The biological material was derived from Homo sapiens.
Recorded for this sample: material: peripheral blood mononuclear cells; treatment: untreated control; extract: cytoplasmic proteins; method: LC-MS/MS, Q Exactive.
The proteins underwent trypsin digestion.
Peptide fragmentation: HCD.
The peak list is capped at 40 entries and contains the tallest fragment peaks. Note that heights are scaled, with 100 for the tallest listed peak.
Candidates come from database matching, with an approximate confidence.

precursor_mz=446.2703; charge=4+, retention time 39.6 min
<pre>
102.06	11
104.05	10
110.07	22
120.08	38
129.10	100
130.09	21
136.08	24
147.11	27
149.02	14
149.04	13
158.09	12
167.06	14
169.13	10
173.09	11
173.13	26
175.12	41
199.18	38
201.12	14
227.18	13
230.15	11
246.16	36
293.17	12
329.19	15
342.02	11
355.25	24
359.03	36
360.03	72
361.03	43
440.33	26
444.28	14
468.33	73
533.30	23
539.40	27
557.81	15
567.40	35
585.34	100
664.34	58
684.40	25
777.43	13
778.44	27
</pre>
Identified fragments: 175.12 = y1; 246.16 = y2; 585.34 = y5; 293.17 = y5²⁺; 684.40 = y6; 557.81 = y11²⁺; 355.25 = b3; 468.33 = b4; 567.40 = b5; 158.09 = y1-NH3; 120.08 = b2-NH3²⁺; 440.33 = a4; 539.40 = a5; 102.06 = imm(E)
Leading candidate: RVVLVTSGGTKVPLEAR
Reliability: 99%
PTMs: none
Theoretical neutral mass: 1781.0523 Da
Precursor error: -0.1 ppm
Backbone bonds with an ion: 8 of 16
Protein match: Phosphopantothenate--cysteine ligase (PPCS, Q9HAB8)
Location: 36-52
Neutral mass: 1781.052 Da
Order taken from the database: R1-V3, S7-K11, P13-E15